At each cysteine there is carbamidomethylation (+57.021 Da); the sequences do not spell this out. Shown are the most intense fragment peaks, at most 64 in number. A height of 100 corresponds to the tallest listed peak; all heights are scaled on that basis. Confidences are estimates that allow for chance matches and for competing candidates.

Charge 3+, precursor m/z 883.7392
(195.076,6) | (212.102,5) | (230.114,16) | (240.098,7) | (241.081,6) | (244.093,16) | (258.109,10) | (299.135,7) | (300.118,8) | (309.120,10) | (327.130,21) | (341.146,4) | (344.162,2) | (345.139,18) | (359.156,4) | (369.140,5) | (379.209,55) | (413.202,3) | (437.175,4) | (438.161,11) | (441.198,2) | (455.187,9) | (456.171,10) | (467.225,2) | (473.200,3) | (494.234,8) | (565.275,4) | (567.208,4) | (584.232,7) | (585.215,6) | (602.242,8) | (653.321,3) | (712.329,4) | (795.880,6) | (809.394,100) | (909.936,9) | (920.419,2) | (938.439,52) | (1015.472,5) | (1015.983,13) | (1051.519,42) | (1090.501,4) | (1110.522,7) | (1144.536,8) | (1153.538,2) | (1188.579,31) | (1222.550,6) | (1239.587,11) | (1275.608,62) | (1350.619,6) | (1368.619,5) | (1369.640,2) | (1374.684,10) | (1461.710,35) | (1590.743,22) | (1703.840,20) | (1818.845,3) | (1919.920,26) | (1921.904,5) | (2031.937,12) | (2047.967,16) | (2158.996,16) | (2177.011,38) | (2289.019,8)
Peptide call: GDATQEQTDIESVSHLEPFADGFR - 0.99
Modifications: none
Molecular formula: C113H169N31O43
Calculated monoisotopic mass: 2648.1991 Da
Mass error: -1.2 ppm
Protein: Catalase-peroxidase (katG, A0A2J8CR15)
Residues: 582-605
Organism: Verticillium dahliae
Measured neutral mass: 2648.196 Da
Order not shown by the fragments: G1-A3, P18-F19, G22-R24
Fragment ions: 212.102 = TQ-H2O internal, 230.114 = TQ internal, 240.098 = QE-H2O internal, 244.093 = b3, 258.109 = QE internal, 327.130 = b4-H2O, 341.146 = TQE-H2O internal, 345.139 = b4, 359.156 = TQE internal, 379.209 = y3, 455.187 = b5-H2O, 456.171 = b5-NH3, 467.225 = SHLE internal, 473.200 = b5, 494.234 = y4, 565.275 = y5, 584.232 = b6-H2O, 585.215 = b6-NH3, 602.242 = b6, 795.880 = y14++, 809.394 = y7, 909.936 = y16++, 920.419 = y8-H2O, 938.439 = y8, 1015.472 = y18-H2O++, 1015.983 = y18-NH3++, 1051.519 = y9, 1144.536 = y20-NH3++, 1188.579 = y10, 1275.608 = y11, 1374.684 = y12, 1461.710 = y13, 1590.743 = y14, 1703.840 = y15, 1818.845 = y16, 1919.920 = y17, 2047.967 = y18, 2158.996 = y19-H2O, 2177.011 = y19

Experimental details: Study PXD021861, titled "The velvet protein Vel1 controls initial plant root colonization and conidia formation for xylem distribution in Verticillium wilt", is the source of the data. In terms of species, the sample is from Verticillium dahliae JR2. The sample: strain: JR2; material: mycelium; medium: potato dextrose medium; time: 72 h growth; extract: GFP-Trap affinity pull-down. Peptides were produced with trypsin as the protease. Acquisition instrument: Q Exactive HF. The peak lists were processed by MaxQuant, which moves fragments of known charge to their 1+ m/z.